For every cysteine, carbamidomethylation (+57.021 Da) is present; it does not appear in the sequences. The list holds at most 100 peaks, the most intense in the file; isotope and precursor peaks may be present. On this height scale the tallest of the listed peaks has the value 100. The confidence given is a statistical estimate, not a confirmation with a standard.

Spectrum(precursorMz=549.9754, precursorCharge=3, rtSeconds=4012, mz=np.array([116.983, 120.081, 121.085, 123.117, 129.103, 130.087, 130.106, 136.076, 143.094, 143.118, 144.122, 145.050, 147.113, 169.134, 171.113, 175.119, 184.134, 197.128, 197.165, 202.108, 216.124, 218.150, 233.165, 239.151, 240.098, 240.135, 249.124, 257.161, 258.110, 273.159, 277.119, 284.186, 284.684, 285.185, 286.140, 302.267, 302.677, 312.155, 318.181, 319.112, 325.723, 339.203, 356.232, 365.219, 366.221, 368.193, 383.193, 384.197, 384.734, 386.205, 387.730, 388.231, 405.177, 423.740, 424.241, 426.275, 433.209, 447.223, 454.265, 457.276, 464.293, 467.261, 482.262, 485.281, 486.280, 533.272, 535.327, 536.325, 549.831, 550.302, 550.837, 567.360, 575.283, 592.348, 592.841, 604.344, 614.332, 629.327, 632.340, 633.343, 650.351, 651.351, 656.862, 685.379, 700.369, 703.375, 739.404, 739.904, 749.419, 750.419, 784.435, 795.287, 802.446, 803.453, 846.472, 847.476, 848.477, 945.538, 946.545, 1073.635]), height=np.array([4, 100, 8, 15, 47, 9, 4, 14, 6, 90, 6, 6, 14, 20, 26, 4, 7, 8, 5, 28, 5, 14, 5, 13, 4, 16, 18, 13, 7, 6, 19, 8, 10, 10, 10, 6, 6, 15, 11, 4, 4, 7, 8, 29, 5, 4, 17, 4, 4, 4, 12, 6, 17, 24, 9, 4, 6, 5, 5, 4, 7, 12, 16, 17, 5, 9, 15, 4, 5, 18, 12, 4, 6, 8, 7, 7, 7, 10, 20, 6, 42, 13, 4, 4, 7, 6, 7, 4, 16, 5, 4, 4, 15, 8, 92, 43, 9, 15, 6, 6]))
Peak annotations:
147.113,y1
218.150,y2
365.219,y3
535.327,y5
650.351,y6
749.419,y7
846.472,y8
423.740,y8++
945.538,y9
1073.635,y10
739.404,y13++
171.113,b2
318.181,b3
447.223,b4
575.283,b5
703.375,b6
802.446,b7
129.103,y1-H2O
130.087,y1-NH3
632.340,y6-H2O
592.348,y11-H2O++
592.841,y11-NH3++
656.862,y12-H2O++
784.435,b7-H2O
143.118,a2
169.134,internal VP-CO
197.128,internal VP
240.098,internal EQ-H2O
249.124,internal FE-CO
257.161,internal QK
258.110,internal EQ
277.119,internal FE
286.140,internal VDA
312.155,internal PVD
356.232,internal QKV
368.193,internal EQK-H2O
383.193,internal PVDA
386.205,internal EQK
405.177,internal FEQ
433.209,internal DAVF
482.262,internal PVDAV
533.272,internal FEQK
629.327,internal PVDAVF
120.081,Imm-F
121.085,Imm-F iso1
130.106,y1-H2O iso1
144.122,a2 iso1
366.221,y3 iso1
384.197,internal PVDA iso1
424.241,y8++ iso1
633.343,y6-H2O iso1
651.351,y6 iso1
739.904,y13++ iso1
750.419,y7 iso1
803.453,b7 iso1
847.476,y8 iso1
848.477,y8 iso2
946.545,y9 iso1
Best candidate: GLFEQKVPVDAVFAK - 99%
Elemental formula: C78H122N18O21; Mass error: +0.7 ppm; Explained intensity: 74%; Bonds covered: 12 of 14; Protein: Ribosomal protein L3 (Esi_0110_0046, D7FHR5); Location: 230-244; Organism: Ectocarpus siliculosus; Precursor neutral mass: 1646.904 Da; Order not shown by the fragments: G1-L2, A11-V12

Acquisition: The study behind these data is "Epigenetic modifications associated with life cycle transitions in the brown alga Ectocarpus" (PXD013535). The sample under study is from Ectocarpus siliculosus. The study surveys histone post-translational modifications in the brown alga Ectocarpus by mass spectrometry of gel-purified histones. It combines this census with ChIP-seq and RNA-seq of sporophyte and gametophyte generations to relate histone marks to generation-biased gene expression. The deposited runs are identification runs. The proteins were cleaved with trypsin. These are HCD spectra acquired on Q Exactive HF-X.